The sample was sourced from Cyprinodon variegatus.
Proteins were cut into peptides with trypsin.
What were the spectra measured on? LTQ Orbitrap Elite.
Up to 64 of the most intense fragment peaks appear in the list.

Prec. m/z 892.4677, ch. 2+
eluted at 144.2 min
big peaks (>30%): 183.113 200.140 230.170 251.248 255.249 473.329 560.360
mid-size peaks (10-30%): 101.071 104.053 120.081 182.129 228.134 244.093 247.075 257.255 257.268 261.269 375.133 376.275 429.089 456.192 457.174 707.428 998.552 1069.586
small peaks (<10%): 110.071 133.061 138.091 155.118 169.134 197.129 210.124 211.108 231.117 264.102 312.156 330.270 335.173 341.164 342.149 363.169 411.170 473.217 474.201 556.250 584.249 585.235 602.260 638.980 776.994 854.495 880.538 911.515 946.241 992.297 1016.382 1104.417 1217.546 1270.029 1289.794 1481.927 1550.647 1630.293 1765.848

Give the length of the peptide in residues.
14 residues in total.

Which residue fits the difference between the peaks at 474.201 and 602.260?
That is a gap of 128.059, so it matches glutamine (Q) (residue mass 128.059).

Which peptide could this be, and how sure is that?
QVMDQIASGFFSPK(tmt)
Estimated probability: 0.99

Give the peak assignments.
mz,ion
101.071,a1
104.053,imm. M
120.081,imm. F
200.140,a2
210.124,b2-H2O
211.108,b2-NH3
228.134,b2
230.170,whole tag
231.117,int(VM)
244.093,int(DQ)
247.075,int(MD)
341.164,b3-H2O
342.149,b3-NH3
363.169,int(ASGF)
375.133,int(MDQ)
376.275,y1
456.192,b4-H2O
457.174,b4-NH3
473.329,y2
474.201,b4
560.360,y3
584.249,b5-H2O
585.235,b5-NH3
602.260,b5
707.428,y4
854.495,y5
911.515,y6
998.552,y7
1069.586,y8

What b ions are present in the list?
b2, b4 and b5.

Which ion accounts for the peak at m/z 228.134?
You are looking at b2 at m/z 228.134, which corresponds to the first 2 residues (QV), charge 1+.

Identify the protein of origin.
Alpha-1,4 glucan phosphorylase (A0A3Q2CIL7), residues 784 to 797.